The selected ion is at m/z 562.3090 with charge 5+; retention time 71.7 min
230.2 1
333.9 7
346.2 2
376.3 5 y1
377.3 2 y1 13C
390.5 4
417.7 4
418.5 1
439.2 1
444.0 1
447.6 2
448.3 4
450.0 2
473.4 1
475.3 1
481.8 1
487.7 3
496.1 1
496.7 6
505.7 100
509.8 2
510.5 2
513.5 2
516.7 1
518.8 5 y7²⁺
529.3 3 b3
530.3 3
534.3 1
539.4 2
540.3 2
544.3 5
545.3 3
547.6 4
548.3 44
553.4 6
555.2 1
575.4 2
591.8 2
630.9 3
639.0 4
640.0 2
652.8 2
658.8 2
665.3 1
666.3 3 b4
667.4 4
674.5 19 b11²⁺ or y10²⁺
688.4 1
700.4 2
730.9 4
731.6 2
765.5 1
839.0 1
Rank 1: [+229.1629]-AVEHLDDLPGALS[-18.0106]ELSDLHAHK[+229.1629] (prob. 40%); or [+229.1629]-AVEHLDDLPGALSE[-18.0106]LSDLHAHK[+229.1629] (prob. 15%); or [+229.1629]-AVEHLDDLPGALSELS[-18.0106]DLHAHK[+229.1629] (prob. 15%); or [+229.1629]-AVEHLDDLPGALSELSD[-18.0106]LHAHK[+229.1629] (prob. 10%)
The site of the modification is ambiguous.
Precursor neutral mass: 2806.509 Da

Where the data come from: The material is from Mus musculus. Protease for the digest: trypsin. These are CID spectra acquired on LTQ Orbitrap Velos. Low-resolution MS/MS; allow 0.5 m/z on fragment masses.